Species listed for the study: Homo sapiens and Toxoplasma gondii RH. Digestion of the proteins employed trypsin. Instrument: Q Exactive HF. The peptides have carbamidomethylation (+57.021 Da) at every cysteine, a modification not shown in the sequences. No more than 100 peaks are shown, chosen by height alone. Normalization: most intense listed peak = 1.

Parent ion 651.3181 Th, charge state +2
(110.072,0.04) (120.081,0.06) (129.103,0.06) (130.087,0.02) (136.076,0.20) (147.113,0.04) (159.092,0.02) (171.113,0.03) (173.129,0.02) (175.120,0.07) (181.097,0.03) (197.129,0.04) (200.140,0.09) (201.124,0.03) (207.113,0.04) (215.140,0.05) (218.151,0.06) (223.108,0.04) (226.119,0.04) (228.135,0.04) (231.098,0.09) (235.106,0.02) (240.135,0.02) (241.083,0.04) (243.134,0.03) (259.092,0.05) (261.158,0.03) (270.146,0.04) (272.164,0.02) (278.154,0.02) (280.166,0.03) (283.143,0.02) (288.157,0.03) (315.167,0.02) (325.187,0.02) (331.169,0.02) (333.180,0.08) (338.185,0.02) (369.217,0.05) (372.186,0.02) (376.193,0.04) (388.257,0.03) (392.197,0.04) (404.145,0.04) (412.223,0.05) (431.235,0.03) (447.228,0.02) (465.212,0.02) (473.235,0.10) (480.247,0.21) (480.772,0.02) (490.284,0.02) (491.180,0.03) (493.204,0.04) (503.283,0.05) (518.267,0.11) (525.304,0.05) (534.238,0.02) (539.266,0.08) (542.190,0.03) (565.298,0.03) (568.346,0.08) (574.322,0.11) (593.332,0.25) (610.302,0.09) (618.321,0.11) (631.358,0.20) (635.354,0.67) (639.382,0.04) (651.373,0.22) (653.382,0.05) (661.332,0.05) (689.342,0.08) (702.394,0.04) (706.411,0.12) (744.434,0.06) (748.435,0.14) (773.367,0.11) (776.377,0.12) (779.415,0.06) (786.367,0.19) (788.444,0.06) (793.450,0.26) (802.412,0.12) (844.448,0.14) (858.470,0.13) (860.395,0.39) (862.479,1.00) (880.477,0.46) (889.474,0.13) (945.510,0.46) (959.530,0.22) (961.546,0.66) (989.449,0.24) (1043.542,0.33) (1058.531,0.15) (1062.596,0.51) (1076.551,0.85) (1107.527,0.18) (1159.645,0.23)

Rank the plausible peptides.
* EEYSSLLFDAK (near certain)

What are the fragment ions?
y1 (147.113), y2 (218.151), y3 (333.180), y4 (480.247), y5 (593.332), y6 (706.411), y7 (793.450), y8 (880.477), y9 (1043.542), b2 (259.092), y1-H2O (129.103), y1-NH3 (130.087), y2-H2O (200.140), y2-NH3 (201.124), y3-H2O (315.167), y8-H2O (862.479), b2-H2O (241.083), b3-H2O (404.145), b4-H2O (491.180), a2 (231.098), int. SSL-H2O (270.146), int. SSL (288.157), int. LFDA (447.228), immonium F (120.081), immonium Y (136.076)
Likely co-fragmented peptide: AAPTVNLPSLYR (2+), giving y1 (175.120), b3 (240.135), y2 (338.185), y5 (635.354), y6 (748.435), y8 (961.546), y9 (1062.596), y10 (1159.645)